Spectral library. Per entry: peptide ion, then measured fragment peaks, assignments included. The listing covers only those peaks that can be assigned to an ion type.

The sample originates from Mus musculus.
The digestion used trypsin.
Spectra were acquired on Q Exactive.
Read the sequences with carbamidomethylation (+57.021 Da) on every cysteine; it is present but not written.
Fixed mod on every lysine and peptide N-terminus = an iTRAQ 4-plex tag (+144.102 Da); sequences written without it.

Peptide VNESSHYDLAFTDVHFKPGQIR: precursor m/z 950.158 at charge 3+
102.055, 18 (imm(E)); 110.071, 100 (imm(H)); 120.081, 18 (imm(F)); 136.076, 37 (imm(Y)); 145.109, 83 (intact tag); 175.119, 64 (y(1)); 244.177, 23 (b(1)); 283.139, 15 (PGQ internal); 399.697, 14 (b(6) 2+); 487.263, 31 (b(3))
538.740, 83 (b(8) 2+); 563.832, 17 (y(8) 2+); 570.335, 97 (y(5)); 574.296, 19 (b(4)); 595.284, 38 (b(9) 2+); 613.370, 22 (y(9) 2+); 630.805, 13 (b(10) 2+); 643.318, 28 (b(5)-H2O); 661.328, 16 (b(5)); 770.394, 14 (a(6))
798.391, 22 (b(6)); 842.532, 34 (y(6)); 989.604, 37 (y(7)); 1076.482, 20 (b(8)); 1126.657, 32 (y(8)); 1225.730, 24 (y(9))
Match probability: 99%

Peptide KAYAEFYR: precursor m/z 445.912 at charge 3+
102.055, 7 (imm(E)); 112.087, 6 (imm(R-NH3)); 120.081, 46 (imm(F)); 136.076, 100 (imm(Y)); 145.108, 30 (intact tag); 158.093, 22 (y(1)-NH3); 175.119, 65 (y(1)); 201.087, 14 (AE internal); 207.113, 11 (AY-CO internal); 209.157, 46 (b(1) 2+)
235.108, 13 (AY internal); 244.675, 22 (b(2) 2+); 283.144, 20 (FY-CO internal); 311.139, 6 (FY internal); 321.156, 34 (y(2)-NH3); 326.207, 43 (b(3) 2+); 338.182, 18 (y(2)); 348.155, 9 (AEF internal); 361.726, 24 (b(4) 2+); 364.150, 7 (YAE internal)
417.306, 5 (b(1)); 426.247, 34 (b(5) 2+); 468.224, 14 (y(3)-NH3); 485.251, 43 (y(3)); 488.344, 7 (b(2)); 614.294, 30 (y(4)); 623.413, 8 (a(3)); 651.408, 10 (b(3)); 685.331, 55 (y(5)); 722.445, 9 (b(4))
848.394, 16 (y(6)); 851.489, 11 (b(5)); 919.432, 22 (y(7))
Match probability: 99%

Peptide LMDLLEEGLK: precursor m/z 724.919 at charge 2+
102.055, 6 (imm(E)); 145.108, 33 (intact tag); 230.198, 11 (a(1)); 258.193, 23 (b(1)); 291.215, 71 (y(1)); 360.158, 6 (MDL internal); 389.233, 9 (b(2)); 404.299, 16 (y(2)); 461.320, 47 (y(3)); 504.261, 100 (b(3))
572.353, 10 (y(4)-H2O); 589.348, 7 (a(4)); 590.361, 21 (y(4)); 617.345, 35 (b(4)); 701.393, 15 (y(5)-H2O); 719.406, 27 (y(5)); 730.430, 16 (b(5)); 832.491, 21 (y(6)); 945.571, 23 (y(7)); 1060.596, 9 (y(8))
1191.637, 26 (y(9))
Match probability: 99%

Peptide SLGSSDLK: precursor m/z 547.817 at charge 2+
145.108, 19 (intact tag); 204.145, 6 (a(1)); 232.141, 16 (b(1)); 274.188, 2 (y(1)-NH3); 291.215, 100 (y(1)); 317.231, 3 (a(2)); 345.225, 4 (b(2)); 402.246, 6 (b(3)); 404.299, 51 (y(2)); 471.269, 3 (b(4)-H2O)
489.280, 3 (b(4)); 519.325, 5 (y(3)); 538.814, 4 (precursor-H2O 2+); 558.300, 2 (b(5)-H2O); 606.359, 6 (y(4)); 673.328, 3 (b(6)-H2O); 691.339, 18 (b(6)); 693.392, 5 (y(5)); 732.403, 2 (y(6)-H2O); 750.412, 16 (y(6))
804.425, 1 (b(7)); 863.496, 11 (y(7))
Match probability: 99%

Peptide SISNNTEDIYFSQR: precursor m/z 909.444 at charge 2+
120.081, 36 (imm(F)); 136.075, 33 (imm(Y)); 145.109, 91 (intact tag); 158.092, 20 (y(1)-NH3); 175.119, 64 (y(1)); 204.146, 26 (a(1)); 232.140, 100 (b(1)); 317.230, 17 (a(2)); 345.225, 23 (b(2)); 373.182, 13 (y(3)-NH3)
390.210, 17 (y(3)); 414.246, 25 (b(3)-H2O); 432.257, 12 (b(3)); 520.250, 19 (y(4)-NH3); 537.278, 14 (y(4)); 660.343, 12 (b(5)); 700.338, 13 (y(5)); 813.425, 81 (y(6)); 928.456, 16 (y(7)); 988.434, 13 (b(8)-NH3)
Match probability: 99%

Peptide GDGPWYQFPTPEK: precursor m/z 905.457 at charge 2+
120.081, 6 (imm(F)); 136.076, 12 (imm(Y)); 145.108, 13 (intact tag); 155.082, 4 (GP internal); 159.092, 4 (imm(W)); 174.135, 4 (a(1)); 181.097, 4 (PT-H2O internal); 199.107, 5 (PT internal); 256.144, 4 (PW-CO internal); 284.139, 9 (PW internal)
291.215, 51 (y(1)); 292.129, 7 (YQ internal); 317.157, 25 (b(2)); 341.161, 5 (GPW internal); 374.179, 23 (b(3)); 402.247, 4 (y(2)-H2O); 420.258, 14 (y(2)); 447.203, 5 (PWY internal); 471.233, 12 (b(4)); 504.224, 3 (GPWY internal)
517.310, 100 (y(3)); 618.359, 11 (y(4)); 629.316, 47 (a(5)); 639.302, 5 (b(5)-H2O); 657.311, 29 (b(5)); 715.410, 27 (y(5)); 792.381, 26 (a(6)); 820.375, 16 (b(6)); 862.483, 11 (y(6)); 920.441, 4 (a(7))
948.433, 21 (b(7)); 973.517, 5 (y(7)-NH3)
Match probability: 99%